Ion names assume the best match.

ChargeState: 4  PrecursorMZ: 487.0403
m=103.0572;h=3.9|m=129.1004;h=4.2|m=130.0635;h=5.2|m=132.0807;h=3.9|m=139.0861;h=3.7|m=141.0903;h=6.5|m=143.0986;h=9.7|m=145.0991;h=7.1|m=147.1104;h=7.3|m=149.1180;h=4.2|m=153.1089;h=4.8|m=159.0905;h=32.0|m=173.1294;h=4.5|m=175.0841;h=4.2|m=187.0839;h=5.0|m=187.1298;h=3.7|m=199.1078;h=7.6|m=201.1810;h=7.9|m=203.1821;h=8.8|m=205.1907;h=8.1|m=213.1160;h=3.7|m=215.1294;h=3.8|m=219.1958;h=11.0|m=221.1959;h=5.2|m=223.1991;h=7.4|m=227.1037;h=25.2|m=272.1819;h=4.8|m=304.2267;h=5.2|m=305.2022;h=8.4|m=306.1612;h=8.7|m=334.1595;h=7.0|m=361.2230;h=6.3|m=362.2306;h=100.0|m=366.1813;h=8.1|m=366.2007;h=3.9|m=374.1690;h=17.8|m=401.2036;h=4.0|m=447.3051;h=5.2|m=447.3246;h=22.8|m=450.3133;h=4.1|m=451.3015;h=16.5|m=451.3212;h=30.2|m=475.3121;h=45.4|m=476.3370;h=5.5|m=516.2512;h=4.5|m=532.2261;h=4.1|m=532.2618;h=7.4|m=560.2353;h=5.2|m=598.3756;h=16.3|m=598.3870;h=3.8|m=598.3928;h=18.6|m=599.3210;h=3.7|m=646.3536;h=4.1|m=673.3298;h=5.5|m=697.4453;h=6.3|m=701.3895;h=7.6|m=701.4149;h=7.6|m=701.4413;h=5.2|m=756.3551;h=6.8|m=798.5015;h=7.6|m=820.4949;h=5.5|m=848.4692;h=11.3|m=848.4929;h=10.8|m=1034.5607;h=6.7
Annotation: 362.23 [b1]; 475.31 [b2]; 159.09 [imm. W]; 451.32 [y1]; 227.10 [PE internal]; 447.32 [a2]; 374.17 [PEF internal]; 848.49 [b5]; 199.11 [PE-CO internal]; 701.41 [b4]; 798.50 [y4]; 1034.56 [b6]; 697.45 [y3]; 673.33 [PEFWL internal]; 598.39 [y2]
Interpretation: [iTRAQ8plex]-GIPEFWLTVFK[iTRAQ8plex]
Confidence: very strong
Monoisotopic mass: 1944.1334 Da
Precursor mass error: -0.7 ppm
Intensity explained: 51%
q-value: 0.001
Species: Felis catus
Neutral mass: 1944.132 Da

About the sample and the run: The specimen is from Felis catus. Conditions of this sample: time: 7 days post-infection. Digestion of the proteins employed trypsin. For these measurements the instrument was TripleTOF 5600.